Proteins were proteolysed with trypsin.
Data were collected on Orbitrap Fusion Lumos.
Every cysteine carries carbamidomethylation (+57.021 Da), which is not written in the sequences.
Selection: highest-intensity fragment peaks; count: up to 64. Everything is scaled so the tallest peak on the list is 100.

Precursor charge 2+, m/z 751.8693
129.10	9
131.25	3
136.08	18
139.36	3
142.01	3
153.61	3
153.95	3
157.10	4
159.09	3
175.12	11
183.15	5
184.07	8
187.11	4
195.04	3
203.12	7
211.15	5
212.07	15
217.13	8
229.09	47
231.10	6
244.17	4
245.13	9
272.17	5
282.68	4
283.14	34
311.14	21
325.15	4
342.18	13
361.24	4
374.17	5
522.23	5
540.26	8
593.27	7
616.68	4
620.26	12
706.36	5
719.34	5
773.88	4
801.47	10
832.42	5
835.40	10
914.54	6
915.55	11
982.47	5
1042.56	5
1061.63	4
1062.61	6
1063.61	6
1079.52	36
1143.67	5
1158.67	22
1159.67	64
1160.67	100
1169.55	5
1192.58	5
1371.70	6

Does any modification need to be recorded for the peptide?
None to report.

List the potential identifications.
YFLPFELACQSK [99%]

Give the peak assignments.
y4: 522.23
y5: 593.27
y6: 706.36
y7: 835.40
y8: 982.47
y9: 1079.52
y9^2: 540.26
y10: 1192.58
b2: 311.14
y1-H2O: 129.10
a2: 283.14
internal-PFE: 374.17
immonium Y: 136.08
Probable co-eluting peptide: GVNWAAFHPTMPLIVSGADDR (3+, m/z 752.04): b2 157.10, y1 175.12, y6 620.26, y7 719.34, y10 1042.56, y13 1371.70